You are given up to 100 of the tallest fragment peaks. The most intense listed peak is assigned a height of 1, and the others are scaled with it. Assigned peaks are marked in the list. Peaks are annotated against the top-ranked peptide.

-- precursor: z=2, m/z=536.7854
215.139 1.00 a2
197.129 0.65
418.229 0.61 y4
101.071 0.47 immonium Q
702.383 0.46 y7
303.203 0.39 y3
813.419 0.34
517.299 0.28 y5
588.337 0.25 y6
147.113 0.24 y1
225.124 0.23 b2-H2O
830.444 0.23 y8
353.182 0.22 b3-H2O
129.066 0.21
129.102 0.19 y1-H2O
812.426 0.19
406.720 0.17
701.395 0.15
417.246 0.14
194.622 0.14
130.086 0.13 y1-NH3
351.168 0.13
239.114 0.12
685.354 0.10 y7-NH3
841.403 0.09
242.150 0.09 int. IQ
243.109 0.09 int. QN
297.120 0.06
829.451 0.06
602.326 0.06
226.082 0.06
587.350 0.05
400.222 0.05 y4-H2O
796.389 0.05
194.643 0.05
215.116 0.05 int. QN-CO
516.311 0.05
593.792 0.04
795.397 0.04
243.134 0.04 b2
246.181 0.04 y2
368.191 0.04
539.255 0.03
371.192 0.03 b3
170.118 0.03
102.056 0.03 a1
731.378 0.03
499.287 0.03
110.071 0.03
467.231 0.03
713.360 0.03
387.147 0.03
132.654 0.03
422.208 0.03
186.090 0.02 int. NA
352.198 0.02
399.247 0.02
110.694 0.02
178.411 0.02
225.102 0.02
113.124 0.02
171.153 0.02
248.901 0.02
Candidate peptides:
1) EIQNAVN(deam)GVK - 98%
Modifications: deamidation on N7
Chemical formula: C45H77N13O17
Precursor error: +0.2 ppm
Matched intensity: 61%
Cleavages seen: 8 of 9
Protein: Clusterin (CLU, P10909)
Residues: 45-54
Taxon: Homo sapiens
Measured neutral mass: 1071.556 Da

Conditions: organism=Homo sapiens. Recorded for this sample: material: serum. Cleaved with trypsin. The method of fragmentation was HCD.